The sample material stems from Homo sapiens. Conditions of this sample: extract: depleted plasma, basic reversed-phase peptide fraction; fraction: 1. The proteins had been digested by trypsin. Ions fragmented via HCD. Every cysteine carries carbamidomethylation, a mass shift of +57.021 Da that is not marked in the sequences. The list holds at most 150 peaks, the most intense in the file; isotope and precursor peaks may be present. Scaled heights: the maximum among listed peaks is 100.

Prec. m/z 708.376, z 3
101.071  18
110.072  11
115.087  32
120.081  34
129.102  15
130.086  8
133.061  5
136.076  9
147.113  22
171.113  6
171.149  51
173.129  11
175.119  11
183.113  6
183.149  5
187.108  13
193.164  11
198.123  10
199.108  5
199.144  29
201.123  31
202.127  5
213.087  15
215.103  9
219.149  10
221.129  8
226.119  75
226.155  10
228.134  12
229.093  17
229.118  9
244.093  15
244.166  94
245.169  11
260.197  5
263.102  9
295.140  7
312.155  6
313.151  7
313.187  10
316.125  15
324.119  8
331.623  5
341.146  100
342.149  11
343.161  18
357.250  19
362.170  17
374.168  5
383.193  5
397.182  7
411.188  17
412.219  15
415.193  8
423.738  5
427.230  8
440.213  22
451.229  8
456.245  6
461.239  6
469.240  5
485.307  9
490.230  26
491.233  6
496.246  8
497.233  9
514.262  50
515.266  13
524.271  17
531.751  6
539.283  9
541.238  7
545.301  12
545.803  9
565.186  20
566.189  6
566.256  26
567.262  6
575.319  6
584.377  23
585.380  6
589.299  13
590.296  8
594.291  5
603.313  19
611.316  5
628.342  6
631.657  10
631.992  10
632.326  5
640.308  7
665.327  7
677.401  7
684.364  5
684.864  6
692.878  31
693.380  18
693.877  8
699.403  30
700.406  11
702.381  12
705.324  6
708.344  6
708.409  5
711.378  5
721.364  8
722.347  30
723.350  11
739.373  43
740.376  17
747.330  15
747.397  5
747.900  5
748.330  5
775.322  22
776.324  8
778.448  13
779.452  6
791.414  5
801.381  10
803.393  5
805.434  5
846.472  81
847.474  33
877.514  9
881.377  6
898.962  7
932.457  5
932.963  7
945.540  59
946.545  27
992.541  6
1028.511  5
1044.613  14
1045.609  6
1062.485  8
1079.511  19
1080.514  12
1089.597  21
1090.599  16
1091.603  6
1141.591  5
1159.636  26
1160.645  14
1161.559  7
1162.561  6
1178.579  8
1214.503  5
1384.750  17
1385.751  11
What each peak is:
147.113  y1
244.166  y2
357.250  y3
485.307  y4
584.377  y5
699.403  y6
846.472  y7
423.738  y7 2+
945.540  y8
1044.613  y9
1159.636  y10
1384.750  y12
692.878  y12 2+
805.434  y14 2+
199.144  b2
313.187  b3
427.230  b4
514.262  b5
611.316  b6
739.373  b7
1079.511  b10
1178.579  b11
129.102  y1-H2O
130.086  y1-NH3
226.155  y2-H2O
684.364  y12-NH3 2+
747.900  y13-H2O 2+
496.246  b5-H2O
497.233  b5-NH3
594.291  b6-NH3
721.364  b7-H2O
722.347  b7-NH3
1062.485  b10-NH3
1161.559  b11-NH3
171.149  a2
711.378  a7
187.108  int N(deam)V-CO
198.123  int PQ-CO
215.103  int N(deam)V
226.119  int PQ
228.134  int VQ
229.093  int NN
244.093  int QN(deam)
263.102  int FD
295.140  int SPQ-H2O
313.151  int SPQ
316.125  int NNS
341.146  int PQN(deam)
343.161  int QN(deam)V
362.170  int VFD
415.193  int VNNS
440.213  int PQN(deam)V
451.229  int PQPQ
456.245  int DVQI
461.239  int N(deam)VVF
490.230  int FDVQ
539.283  int PQN(deam)VV
566.256  int PQPQN(deam)
665.327  int PQPQN(deam)V
101.071  immonium Q
120.081  immonium F
245.169  y2 13C
342.149  int PQN(deam) 13C
491.233  int FDVQ 13C
515.266  b5 13C
567.262  int PQPQN(deam) 13C
585.380  y5 13C
684.864  y12-NH3 2+ 13C
693.380  y12 2+ 13C
693.877  y12 2+ 13C2
700.406  y6 13C
723.350  b7-NH3 13C
740.376  b7 13C
847.474  y7 13C
946.545  y8 13C
1045.609  y9 13C
1080.514  b10 13C
1160.645  y10 13C
1162.561  b11-NH3 13C
1385.751  y12 13C
Putative peptide: VVNNSPQPQN(deam)VVFDVQIPK (0.95)
Elemental formula: C95H151N25O30
Matched intensity: 70%
Bond coverage: 16 of 18
Protein: Inter-alpha-trypsin inhibitor heavy chain H2 (ITIH2, P19823)
Residues: 94-112
Neutral mass: 2122.106 Da